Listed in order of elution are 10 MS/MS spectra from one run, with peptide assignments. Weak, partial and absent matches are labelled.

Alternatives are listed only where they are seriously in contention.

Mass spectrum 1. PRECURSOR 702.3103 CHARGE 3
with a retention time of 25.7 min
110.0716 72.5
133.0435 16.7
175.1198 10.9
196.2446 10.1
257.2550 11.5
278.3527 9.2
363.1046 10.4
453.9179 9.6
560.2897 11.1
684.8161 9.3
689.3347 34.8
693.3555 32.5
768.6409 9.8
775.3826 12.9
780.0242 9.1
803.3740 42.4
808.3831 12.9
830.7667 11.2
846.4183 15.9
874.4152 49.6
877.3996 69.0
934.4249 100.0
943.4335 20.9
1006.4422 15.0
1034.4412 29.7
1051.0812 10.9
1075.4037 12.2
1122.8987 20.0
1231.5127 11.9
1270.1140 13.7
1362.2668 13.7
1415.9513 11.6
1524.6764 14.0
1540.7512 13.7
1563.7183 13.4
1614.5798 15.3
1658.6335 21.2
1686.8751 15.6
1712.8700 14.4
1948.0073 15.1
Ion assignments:
H immonium 110.0716
C(cam) immonium 133.0435
y(1) 175.1198
b(3) 560.2897
b(4) 689.3347
y(7) 693.3555
a(5) 775.3826
b(5) 803.3740
y(8) 808.3831
a(6) 846.4183
b(6) 874.4152
y(9) 877.3996
y(10) 934.4249
b(7) 1034.4412
y(12) 1231.5127
Best hit: (tmt)-DNTENAC(cam)HGS(-h2o)DSTTSAAR
Confidence: 90%
Chemical formula: C78[13C]4H130N27[15N]O35S
Monoisotopic mass: 2103.9079 Da
Bond coverage: 10 of 17
Organism: Mytilus galloprovincialis
Stretches of unproven order: D1-T3, S12-A17

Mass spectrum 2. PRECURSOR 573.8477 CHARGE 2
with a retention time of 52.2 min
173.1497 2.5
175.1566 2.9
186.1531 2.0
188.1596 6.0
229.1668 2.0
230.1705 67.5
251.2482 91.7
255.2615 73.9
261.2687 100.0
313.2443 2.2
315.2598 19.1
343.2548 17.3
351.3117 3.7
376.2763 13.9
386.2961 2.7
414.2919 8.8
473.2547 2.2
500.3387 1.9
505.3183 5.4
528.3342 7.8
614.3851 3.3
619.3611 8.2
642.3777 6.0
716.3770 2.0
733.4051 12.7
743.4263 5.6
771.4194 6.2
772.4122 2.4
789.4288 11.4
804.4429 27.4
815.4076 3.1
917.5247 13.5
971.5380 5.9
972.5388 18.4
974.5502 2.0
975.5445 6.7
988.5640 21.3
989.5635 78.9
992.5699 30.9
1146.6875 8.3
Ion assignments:
cleaved tag 230.1705
a(1) 315.2598
b(1) 343.2548
y(1) 376.2763
a(2) 386.2961
b(2) 414.2919
a(3) 500.3387
b(3) 528.3342
y(4) 619.3611
y(5)-NH3 716.3770
y(5) 733.4051
a(6) 743.4263
b(6) 771.4194
y(6) 804.4429
prec 1146.6875
Best hit: (tmt)-LANS(-h2o)SSK(tmt)
Confidence: 30%
Next best: (tmt)-LANSS(-h2o)SK(tmt) (30%); (tmt)-LANSSS(-h2o)K(tmt) (30%)

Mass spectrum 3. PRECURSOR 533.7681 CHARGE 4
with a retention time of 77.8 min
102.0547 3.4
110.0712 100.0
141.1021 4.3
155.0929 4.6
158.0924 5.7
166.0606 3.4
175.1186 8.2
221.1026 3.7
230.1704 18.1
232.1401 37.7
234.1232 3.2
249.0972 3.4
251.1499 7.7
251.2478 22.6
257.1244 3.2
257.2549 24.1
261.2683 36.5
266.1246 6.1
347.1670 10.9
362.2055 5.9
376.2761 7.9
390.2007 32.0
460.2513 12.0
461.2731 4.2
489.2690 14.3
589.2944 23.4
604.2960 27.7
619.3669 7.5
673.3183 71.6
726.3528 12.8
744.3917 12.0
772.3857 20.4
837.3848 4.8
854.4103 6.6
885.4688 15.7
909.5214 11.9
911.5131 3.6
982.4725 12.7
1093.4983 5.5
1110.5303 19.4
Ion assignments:
E immonium 102.0547
H immonium 110.0712
y(1)-NH3 158.0924
y(1) 175.1186
cleaved tag 230.1704
y(2) 232.1401
int(LH) 251.1499
int(QQ) 257.1244
int(HQ) 266.1246
y(3) 347.1670
a(1) 362.2055
b(1) 390.2007
y(4) 460.2513
a(2) 461.2731
b(2) 489.2690
y(5) 589.2944
b(3) 604.2960
b(4) 673.3183
y(6) 726.3528
a(5) 744.3917
b(5) 772.3857
y(7)-NH3 837.3848
y(7) 854.4103
b(6) 885.4688
y(8) 982.4725
y(9)-NH3 1093.4983
y(9) 1110.5303
Best hit: (tmt)-C(cam)VDS(-h2o)VLHQQQHEIDGR
Confidence: 90%
Chemical formula: C86[13C]4H143N28[15N]O29S
Monoisotopic mass: 2131.0432 Da
Bond coverage: 15 of 15
Organism: Mytilus galloprovincialis
Stretches of unproven order: none

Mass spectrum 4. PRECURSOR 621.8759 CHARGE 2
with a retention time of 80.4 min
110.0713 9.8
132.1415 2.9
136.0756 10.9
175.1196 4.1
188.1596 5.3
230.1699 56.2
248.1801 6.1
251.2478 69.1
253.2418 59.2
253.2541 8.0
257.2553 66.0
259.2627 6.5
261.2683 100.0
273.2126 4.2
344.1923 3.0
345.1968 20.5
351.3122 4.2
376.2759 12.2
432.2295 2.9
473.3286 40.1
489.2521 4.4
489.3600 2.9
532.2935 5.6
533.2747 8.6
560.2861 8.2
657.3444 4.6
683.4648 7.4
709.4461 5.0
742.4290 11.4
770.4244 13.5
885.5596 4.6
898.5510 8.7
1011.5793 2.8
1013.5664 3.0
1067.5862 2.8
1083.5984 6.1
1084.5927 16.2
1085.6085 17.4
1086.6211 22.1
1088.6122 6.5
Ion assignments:
cleaved tag 230.1699
b(1) 345.1968
y(1) 376.2759
b(2) 432.2295
y(2) 473.3286
b(3) 489.2521
a(4) 532.2935
b(4) 560.2861
b(5) 657.3444
y(4) 683.4648
a(6) 742.4290
b(6) 770.4244
y(7) 898.5510
Best hit: (tmt)-N(deam)SGAPIPK(tmt)
Confidence: 99%
Chemical formula: C50[13C]8H97N11[15N]2O16
Monoisotopic mass: 1241.7385 Da
Bond coverage: 7 of 7
Organism: Mytilus galloprovincialis
Stretches of unproven order: none

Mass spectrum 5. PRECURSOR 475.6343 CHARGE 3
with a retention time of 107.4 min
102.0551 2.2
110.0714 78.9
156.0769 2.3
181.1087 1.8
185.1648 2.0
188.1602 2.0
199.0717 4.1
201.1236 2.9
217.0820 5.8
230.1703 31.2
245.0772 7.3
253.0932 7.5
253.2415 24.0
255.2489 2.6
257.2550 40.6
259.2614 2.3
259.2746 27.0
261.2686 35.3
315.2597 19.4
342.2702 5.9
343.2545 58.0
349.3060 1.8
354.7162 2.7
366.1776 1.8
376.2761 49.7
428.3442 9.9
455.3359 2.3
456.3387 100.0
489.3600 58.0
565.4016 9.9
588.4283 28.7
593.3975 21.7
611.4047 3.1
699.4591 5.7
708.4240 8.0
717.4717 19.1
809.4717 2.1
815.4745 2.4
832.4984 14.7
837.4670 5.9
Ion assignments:
E immonium 102.0551
H immonium 110.0714
int(N(deam)E-CO) 217.0820
cleaved tag 230.1703
int(N(deam)E) 245.0772
int(HN(deam)) 253.0932
a(1) 315.2597
b(1) 343.2545
b(4)(2+) 354.7162
int(LHN(deam)) 366.1776
y(1) 376.2761
a(2) 428.3442
b(2) 456.3387
y(2) 489.3600
a(3) 565.4016
y(3) 588.4283
b(3) 593.3975
y(4)-H2O 699.4591
b(4) 708.4240
y(4) 717.4717
a(5) 809.4717
y(5)-NH3 815.4745
y(5) 832.4984
b(5) 837.4670
Best hit: (tmt)-ILHN(deam)EVLK(tmt)
Confidence: 99%
Chemical formula: C60[13C]8H115N13[15N]2O17
Monoisotopic mass: 1423.8804 Da
Bond coverage: 7 of 7
Stretches of unproven order: none

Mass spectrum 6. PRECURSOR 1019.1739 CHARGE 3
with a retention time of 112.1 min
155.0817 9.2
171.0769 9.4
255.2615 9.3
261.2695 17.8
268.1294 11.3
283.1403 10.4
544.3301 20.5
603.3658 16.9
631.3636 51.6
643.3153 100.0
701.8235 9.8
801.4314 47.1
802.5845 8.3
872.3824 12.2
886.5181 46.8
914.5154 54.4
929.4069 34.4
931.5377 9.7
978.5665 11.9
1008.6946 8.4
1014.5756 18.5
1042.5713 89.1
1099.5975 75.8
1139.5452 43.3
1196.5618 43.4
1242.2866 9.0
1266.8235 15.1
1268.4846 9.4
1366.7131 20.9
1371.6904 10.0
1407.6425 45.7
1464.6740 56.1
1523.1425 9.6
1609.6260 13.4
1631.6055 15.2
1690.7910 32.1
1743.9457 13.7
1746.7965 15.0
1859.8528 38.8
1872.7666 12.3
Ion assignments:
int(GP) 155.0817
int(P(ox)G) 171.0769
int(GPP(ox)) 268.1294
int(QGP) 283.1403
b(4) 544.3301
a(5) 603.3658
b(5) 631.3636
y(6) 643.3153
b(7) 801.4314
y(8) 872.3824
a(8) 886.5181
b(8) 914.5154
y(9) 929.4069
a(9) 1014.5756
b(9) 1042.5713
b(10) 1099.5975
y(11) 1139.5452
y(12) 1196.5618
b(13) 1366.7131
y(14) 1407.6425
y(15) 1464.6740
y(18) 1746.7965
y(19) 1859.8528
Best hit: (tmt)-GISGSP(ox)GLQGPP(ox)GPQGPNGPLGNDGPQGER
Confidence: 70%
Next best: something unlisted (30%)

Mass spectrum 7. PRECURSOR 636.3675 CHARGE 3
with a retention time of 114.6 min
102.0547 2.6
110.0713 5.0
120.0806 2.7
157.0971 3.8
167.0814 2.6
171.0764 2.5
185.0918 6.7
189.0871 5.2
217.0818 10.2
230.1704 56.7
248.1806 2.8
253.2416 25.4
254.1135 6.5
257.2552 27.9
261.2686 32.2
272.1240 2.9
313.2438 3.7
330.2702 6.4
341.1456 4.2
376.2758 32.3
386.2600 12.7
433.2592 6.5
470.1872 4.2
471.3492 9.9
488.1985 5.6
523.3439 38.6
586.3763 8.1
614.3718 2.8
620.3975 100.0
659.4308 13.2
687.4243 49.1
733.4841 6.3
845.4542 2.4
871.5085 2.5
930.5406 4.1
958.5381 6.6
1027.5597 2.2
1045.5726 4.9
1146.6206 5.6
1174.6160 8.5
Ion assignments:
E immonium 102.0547
F immonium 120.0806
int(PS-CO) 157.0971
int(PS-H2O) 167.0814
int(PS) 185.0918
a(2) 189.0871
b(2) 217.0818
cleaved tag 230.1704
int(PSS-H2O) 254.1135
int(PSS) 272.1240
y(1) 376.2758
int(LK(tmt)) 471.3492
int(PSSSE) 488.1985
y(2) 523.3439
int(DLK(tmt)) 586.3763
y(3) 620.3975
a(4) 659.4308
b(4) 687.4243
y(4) 733.4841
b(6) 871.5085
a(7) 930.5406
b(7) 958.5381
b(8)-H2O 1027.5597
b(8) 1045.5726
a(9) 1146.6206
b(9) 1174.6160
Best hit: TDLK(tmt)PSSSELPFK(tmt)
Confidence: 99%
Chemical formula: C81[13C]8H145N17[15N]2O26
Monoisotopic mass: 1906.0817 Da
Bond coverage: 9 of 12
Stretches of unproven order: T1-D2, L3-K4, P5-S6

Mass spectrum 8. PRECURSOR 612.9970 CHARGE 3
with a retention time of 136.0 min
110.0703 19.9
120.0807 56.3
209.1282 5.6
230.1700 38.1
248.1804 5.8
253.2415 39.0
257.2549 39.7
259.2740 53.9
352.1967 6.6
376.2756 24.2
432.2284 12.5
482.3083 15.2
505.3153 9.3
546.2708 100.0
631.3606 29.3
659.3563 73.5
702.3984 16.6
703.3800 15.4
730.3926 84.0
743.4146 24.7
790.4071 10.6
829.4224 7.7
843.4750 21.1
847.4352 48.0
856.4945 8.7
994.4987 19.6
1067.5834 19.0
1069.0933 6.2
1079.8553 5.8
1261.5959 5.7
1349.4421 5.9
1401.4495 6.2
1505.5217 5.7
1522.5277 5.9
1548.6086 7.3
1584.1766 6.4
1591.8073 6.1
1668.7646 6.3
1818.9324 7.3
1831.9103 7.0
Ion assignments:
F immonium 120.0807
cleaved tag 230.1700
y(4)(2+) 352.1967
y(1) 376.2756
b(2) 432.2284
y(2) 505.3153
b(3) 546.2708
a(4) 631.3606
b(4) 659.3563
a(5) 702.3984
y(4) 703.3800
b(5) 730.3926
y(5) 790.4071
y(6)-H2O 829.4224
b(6) 843.4750
y(6) 847.4352
y(7) 994.4987
Best hit: (tmt)-DSNLALFGSDT(-h2o)EK(tmt)
Confidence: 60%
Next best: (tmt)-DSNLALFGSD(-h2o)TEK(tmt) (30%); something unlisted (10%)
Organism: Mytilus galloprovincialis

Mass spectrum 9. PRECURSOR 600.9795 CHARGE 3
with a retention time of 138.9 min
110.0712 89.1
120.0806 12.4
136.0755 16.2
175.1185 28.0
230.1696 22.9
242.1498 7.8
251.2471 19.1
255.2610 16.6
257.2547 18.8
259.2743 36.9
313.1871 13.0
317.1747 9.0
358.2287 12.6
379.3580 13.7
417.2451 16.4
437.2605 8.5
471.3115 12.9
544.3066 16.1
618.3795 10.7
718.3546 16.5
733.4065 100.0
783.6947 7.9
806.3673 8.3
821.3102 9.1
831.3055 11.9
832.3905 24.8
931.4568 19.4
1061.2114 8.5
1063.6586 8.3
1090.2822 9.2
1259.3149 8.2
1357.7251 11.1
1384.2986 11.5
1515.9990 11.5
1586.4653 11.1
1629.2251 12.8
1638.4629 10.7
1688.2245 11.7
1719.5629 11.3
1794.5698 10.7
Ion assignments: -
Best hit: none found

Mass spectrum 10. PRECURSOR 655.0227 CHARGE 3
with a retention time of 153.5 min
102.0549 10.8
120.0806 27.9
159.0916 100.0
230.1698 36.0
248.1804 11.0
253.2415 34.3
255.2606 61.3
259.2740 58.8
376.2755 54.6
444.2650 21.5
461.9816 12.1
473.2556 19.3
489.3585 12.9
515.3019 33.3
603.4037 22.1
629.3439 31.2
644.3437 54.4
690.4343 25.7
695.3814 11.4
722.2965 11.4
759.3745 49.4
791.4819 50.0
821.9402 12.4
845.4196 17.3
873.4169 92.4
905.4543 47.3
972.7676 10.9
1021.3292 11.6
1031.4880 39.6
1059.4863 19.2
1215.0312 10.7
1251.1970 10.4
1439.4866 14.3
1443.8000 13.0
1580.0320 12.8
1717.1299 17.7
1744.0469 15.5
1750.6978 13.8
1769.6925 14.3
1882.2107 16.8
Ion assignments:
E immonium 102.0549
W immonium 159.0916
cleaved tag 230.1698
y(1) 376.2755
b(2) 444.2650
y(2) 489.3585
b(3) 515.3019
y(3) 603.4037
b(4) 644.3437
y(4) 690.4343
b(5) 759.3745
y(5) 791.4819
a(6) 845.4196
b(6) 873.4169
b(7) 1059.4863
Best hit: (tmt)-DVAEN(deam)NWITSNLK(tmt)
Confidence: 95%
Chemical formula: C81[13C]8H141N19[15N]2O28
Monoisotopic mass: 1962.0464 Da
Bond coverage: 11 of 12
Organism: Mytilus galloprovincialis
Stretches of unproven order: D1-V2

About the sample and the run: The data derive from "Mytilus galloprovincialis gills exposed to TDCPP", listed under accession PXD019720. The sample originates from Mytilus galloprovincialis. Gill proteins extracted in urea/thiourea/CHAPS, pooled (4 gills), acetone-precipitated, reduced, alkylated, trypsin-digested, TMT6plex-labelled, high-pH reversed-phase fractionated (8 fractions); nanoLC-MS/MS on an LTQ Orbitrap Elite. Recorded for this sample: run type: fraction series; material: gills; mixed conditions: control, solvent control (acetone) and TDCPP 10 µg/L at 7 and 28 days; extract: high pH reversed-phase peptide fraction; fraction: fraction 4. Peptides were generated by digestion with trypsin. The mass spectrometer used for acquisition was LTQ Orbitrap Elite.